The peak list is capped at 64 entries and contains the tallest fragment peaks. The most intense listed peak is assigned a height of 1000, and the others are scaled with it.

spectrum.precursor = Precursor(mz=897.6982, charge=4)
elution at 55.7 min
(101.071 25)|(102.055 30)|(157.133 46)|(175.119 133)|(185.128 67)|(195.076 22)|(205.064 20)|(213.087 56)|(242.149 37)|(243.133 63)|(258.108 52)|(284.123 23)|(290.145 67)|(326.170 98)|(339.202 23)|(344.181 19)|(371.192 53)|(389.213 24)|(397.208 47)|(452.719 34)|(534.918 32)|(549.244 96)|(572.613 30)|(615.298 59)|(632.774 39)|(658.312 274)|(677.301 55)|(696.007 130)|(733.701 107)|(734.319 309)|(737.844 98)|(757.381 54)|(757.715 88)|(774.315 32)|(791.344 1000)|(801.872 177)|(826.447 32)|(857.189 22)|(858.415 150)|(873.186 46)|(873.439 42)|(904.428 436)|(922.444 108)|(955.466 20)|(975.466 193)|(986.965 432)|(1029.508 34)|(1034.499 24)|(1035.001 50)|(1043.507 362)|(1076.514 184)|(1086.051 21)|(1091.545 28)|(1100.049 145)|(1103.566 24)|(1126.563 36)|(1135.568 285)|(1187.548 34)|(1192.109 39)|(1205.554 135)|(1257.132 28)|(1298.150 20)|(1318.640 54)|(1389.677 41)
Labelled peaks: 175.119 y1 +R, 290.145 y2 +D, 389.213 y3 +V, 549.244 y4 +C(+57.02), 677.301 y5 +Q, 734.319 y6 +G, 791.344 y7 +G, 904.428 y8 +L, 452.719 y8^2, 975.466 y9 +A, 1076.514 y10 +T, 1205.554 y11 +E, 1318.640 y12 +L, 1389.677 y13 +A, 205.064 b2 +M(+15.99)G, 632.774 b11^2, 737.844 b13^2 +PI, 801.872 b14^2 +Q, 534.918 b14^3, 858.415 b15^2 +L, 572.613 b15^3, 922.444 b16^2 +Q, 615.298 b16^3, 986.965 b17^2 +E, 658.312 b17^3, 1043.507 b18^2 +L, 696.007 b18^3, 1100.049 b19^2 +L, 733.701 b19^3, 1135.568 b20^2 +A, 757.381 b20^3, 1192.109 b21^2 +L, 774.315 y7-NH3, 1187.548 y11-H2O, 1034.499 b18-H2O^2, 1035.001 b18-NH3^2, 1091.545 b19-NH3^2, 1126.563 b20-H2O^2, 1298.150 b23-H2O^2, 157.133 internal-LA-CO, 185.128 internal-LA, 242.149 internal-IQ, 243.133 internal-EL, 258.108 internal-QE, 326.170 internal-LET-H2O, 339.202 internal-PIQ, 344.181 internal-LET, 371.192 internal-LQE, 101.071 Q immonium, 102.055 E immonium, 757.715 b20^3 M+1
Assignment: M(+15.99)GATKEEREDTPIQLQELLALETALGGQC(+57.02)VDR 99%
Intensity explained: 94%
Cleavages seen: 21 of 31
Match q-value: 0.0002
From protein: Telethonin (TCAP, O15273)
Location: 99-130
Taxon: Homo sapiens

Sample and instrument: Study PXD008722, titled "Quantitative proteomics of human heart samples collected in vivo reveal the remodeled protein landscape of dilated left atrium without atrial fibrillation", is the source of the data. Material from Homo sapiens was analysed. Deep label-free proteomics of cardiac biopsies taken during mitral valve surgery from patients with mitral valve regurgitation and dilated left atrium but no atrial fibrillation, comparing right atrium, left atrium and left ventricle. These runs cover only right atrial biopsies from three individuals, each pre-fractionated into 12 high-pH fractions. The sample: material: right atrium biopsy; clinical group: mitral valve regurgitation; fraction: 9. Enzymatic digestion was performed using trypsin. Mass spectrometer: Q Exactive. Fragmentation method: HCD.